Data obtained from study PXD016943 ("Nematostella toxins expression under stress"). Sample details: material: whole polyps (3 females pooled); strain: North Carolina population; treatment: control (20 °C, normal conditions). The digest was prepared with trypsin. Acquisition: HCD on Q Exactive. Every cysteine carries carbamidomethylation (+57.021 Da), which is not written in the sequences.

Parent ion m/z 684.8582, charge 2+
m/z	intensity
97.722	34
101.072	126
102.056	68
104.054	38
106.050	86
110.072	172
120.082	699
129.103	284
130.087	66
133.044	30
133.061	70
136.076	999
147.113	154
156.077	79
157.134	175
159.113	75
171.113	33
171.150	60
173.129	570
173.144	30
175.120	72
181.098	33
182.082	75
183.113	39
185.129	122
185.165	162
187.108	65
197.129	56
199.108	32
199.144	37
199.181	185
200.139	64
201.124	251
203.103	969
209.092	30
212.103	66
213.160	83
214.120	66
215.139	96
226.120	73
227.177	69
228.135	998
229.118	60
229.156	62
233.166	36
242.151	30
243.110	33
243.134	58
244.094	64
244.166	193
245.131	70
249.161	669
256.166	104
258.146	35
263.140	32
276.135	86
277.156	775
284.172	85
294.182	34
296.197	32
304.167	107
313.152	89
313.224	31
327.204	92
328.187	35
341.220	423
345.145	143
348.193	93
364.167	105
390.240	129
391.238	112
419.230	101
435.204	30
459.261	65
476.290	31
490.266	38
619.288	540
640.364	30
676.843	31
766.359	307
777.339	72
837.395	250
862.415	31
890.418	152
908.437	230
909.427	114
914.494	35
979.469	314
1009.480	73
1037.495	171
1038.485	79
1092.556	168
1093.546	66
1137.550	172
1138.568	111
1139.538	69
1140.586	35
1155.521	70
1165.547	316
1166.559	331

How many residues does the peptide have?
A total of 13 residues.

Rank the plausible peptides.
IYIAAAFPSACGK [99%]

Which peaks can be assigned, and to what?
147.11 → y1+ +K
364.17 → y3+ +CG
435.20 → y4+ +A
619.29 → y6+ +PS
766.36 → y7+ +F
837.40 → y8+ +A
908.44 → y9+ +A
979.47 → y10+ +A
1092.56 → y11+ +I
277.16 → b2+ +IY
390.24 → b3+ +I
129.10 → y1-H2O+
130.09 → y1-NH3+
187.11 → y2-NH3+
890.42 → y9-H2O+
249.16 → a2+
214.12 → AAA internal
256.17 → IAA internal
327.20 → IAAA internal
348.19 → YIA internal
419.23 → YIAA internal
120.08 → Imm-F
133.04 → Imm-C(cam)
136.08 → Imm-Y

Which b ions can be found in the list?
b2 and b3.

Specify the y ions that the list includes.
y1, y3, y4, y6, y7, y8, y9, y10 and y11.